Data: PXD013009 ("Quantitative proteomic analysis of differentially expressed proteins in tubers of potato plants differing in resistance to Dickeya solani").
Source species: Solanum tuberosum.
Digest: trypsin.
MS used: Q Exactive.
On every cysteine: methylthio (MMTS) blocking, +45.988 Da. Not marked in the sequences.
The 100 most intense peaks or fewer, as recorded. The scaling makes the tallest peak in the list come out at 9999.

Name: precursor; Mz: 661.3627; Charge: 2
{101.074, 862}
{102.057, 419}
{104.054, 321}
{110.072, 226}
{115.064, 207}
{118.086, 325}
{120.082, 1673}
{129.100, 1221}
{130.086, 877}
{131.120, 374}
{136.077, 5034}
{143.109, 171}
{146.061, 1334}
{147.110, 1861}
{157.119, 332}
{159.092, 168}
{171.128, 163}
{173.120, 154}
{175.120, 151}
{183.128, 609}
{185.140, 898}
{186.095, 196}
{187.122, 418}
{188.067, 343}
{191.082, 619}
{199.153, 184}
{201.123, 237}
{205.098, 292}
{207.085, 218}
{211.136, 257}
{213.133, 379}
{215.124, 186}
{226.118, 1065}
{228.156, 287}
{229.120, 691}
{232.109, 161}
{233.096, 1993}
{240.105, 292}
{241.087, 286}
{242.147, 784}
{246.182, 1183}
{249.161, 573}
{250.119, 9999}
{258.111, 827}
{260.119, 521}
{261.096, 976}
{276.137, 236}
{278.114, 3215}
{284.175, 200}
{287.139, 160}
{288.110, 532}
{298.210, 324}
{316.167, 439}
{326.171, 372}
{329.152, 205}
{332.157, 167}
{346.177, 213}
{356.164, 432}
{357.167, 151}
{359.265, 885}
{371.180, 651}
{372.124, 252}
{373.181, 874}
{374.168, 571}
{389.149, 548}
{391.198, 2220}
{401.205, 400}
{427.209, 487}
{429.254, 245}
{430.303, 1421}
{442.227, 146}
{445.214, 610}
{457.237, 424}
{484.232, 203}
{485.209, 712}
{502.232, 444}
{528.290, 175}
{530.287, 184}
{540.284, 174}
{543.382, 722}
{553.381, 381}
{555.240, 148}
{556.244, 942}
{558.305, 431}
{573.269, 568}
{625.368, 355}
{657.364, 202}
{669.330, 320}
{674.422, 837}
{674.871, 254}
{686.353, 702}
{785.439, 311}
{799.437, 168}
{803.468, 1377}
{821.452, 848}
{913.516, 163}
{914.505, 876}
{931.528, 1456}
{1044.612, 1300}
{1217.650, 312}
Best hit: NYLQEMLALVK
Chance of being right: 99%
Mods: none
Precursor error: -0.2 ppm
Intensity explained: 53%
Bonds covered: 9 of 10
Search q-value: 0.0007
Species: Solanum tuberosum
Precursor neutral mass: 1320.711 Da
Marked peaks:
immonium M: 104.054
y1-NH3: 130.086
immonium Y: 136.077
y1: 147.110
y2: 246.182
a2: 250.119
int QE: 258.111
b2: 278.114
int LAL: 298.210
int MLA: 316.167
y3: 359.265
b3-NH3: 374.168
int QEM: 389.149
b3: 391.198
int MLAL: 429.254
y4: 430.303
int EMLA: 445.214
b4-NH3: 502.232
y5: 543.382
y6: 674.422
y7: 803.468
y8-H2O: 913.516
y8-NH3: 914.505
y8: 931.528
y9: 1044.612